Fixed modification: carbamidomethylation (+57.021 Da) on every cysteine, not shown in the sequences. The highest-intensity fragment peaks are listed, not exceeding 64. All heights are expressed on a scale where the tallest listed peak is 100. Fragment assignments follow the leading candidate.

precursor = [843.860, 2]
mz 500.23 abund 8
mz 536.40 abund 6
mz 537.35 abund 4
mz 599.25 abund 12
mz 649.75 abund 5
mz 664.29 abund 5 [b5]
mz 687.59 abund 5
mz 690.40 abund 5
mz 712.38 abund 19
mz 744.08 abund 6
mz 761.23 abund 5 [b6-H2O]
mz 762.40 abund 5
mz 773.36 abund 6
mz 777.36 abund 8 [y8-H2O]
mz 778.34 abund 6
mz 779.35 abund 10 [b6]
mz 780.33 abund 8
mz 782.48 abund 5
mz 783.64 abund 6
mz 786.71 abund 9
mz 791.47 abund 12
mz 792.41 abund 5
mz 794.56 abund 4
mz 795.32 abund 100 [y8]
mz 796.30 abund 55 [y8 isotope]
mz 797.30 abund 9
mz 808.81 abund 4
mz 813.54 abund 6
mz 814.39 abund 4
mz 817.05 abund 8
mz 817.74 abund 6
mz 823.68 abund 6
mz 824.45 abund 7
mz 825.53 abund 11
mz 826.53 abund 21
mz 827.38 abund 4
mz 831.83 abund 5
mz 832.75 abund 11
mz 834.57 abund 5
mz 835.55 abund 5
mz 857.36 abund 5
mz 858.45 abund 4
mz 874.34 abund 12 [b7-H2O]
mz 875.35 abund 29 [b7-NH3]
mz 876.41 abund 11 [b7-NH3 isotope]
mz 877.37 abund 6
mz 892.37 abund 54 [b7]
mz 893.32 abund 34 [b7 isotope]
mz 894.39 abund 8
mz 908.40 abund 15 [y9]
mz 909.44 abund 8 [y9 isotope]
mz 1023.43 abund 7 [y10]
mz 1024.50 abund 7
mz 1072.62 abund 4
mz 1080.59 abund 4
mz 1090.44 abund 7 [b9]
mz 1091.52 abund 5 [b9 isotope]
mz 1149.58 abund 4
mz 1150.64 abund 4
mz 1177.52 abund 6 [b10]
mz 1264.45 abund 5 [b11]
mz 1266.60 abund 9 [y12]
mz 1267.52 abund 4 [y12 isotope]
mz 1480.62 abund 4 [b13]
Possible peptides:
* SWFNEDLPTSSSETS, 0.99
Modifications: none
Matched intensity: 57%
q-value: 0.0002
Protein's organism: Ceratopteris richardii
Neutral mass: 1685.705 Da
Order not shown by the fragments: S1-F3, N4-E5, P8-T9, S12-E13, T14-S15

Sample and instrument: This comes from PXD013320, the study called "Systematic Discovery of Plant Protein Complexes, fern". The biological material was derived from Ceratopteris richardii. Recorded for this sample: run type: fraction series; material: frond extract; extract: native extract, size exclusion chromatography. Digest: trypsin. Analysis was carried out on Orbitrap Fusion. Fragment m/z values are accurate only to about 0.5.